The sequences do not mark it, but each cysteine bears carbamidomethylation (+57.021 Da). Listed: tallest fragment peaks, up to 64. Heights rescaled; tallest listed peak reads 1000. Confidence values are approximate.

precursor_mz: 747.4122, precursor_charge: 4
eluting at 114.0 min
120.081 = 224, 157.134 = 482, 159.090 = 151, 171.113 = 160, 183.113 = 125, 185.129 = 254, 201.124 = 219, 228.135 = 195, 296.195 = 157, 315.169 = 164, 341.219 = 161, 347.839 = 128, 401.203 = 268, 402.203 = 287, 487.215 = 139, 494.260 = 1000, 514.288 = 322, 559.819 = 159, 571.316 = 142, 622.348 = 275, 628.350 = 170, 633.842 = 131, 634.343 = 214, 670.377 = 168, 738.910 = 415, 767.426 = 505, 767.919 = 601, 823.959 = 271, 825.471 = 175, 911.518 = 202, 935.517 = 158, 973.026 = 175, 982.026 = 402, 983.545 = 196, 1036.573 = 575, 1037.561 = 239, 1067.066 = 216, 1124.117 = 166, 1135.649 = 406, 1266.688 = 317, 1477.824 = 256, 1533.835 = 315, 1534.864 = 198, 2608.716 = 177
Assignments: 494.260 -> y4 | 622.348 -> y5 +K | 935.517 -> y8 +EAL | 1036.573 -> y9 +T | 1135.649 -> y10 +V | 1266.688 -> y11 +M | 633.842 -> y11^2 | 738.910 -> y13^2 +PL | 1533.835 -> y14 +G | 767.426 -> y14^2 | 823.959 -> y15^2 +L | 982.026 -> y19^2 | 1067.066 -> y21^2 +GI | 185.129 -> b2 +AI | 401.203 -> b4 +TD | 514.288 -> b5 +I | 911.518 -> b9 | 559.819 -> y10-NH3^2 | 973.026 -> y19-H2O^2 | 157.134 -> a2 | 171.113 -> int. IG | 183.113 -> int. VT-H2O | 201.124 -> int. VT | 228.135 -> int. IN | 341.219 -> int. IIN
Hits: {"AITDIINIGIGGSDLGPLMVTEALKPYSK": 0.99}
Modifications: none | Formula: C134H224N32O42S | Monoisotopic mass: 2985.6097 Da | Matched intensity: 66% | Backbone bonds with an ion: 15 of 28 | From protein: Glucose-6-phosphate isomerase (Gpi, Q6P6V0) | Protein positions: 148-176 | Organism: Rattus norvegicus | Measured neutral mass: 2985.620 Da | Order not shown by the fragments: A1-I2, T3-D4, I6-I8, G11-D14, P17-L18, E22-L24, P26-K29

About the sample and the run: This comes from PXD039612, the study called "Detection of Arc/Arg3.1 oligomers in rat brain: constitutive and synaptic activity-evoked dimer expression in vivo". Sample organism: Rattus norvegicus. Cleavage enzyme: trypsin. MS instrument: Orbitrap Exploris 480 | fragmentation: HCD.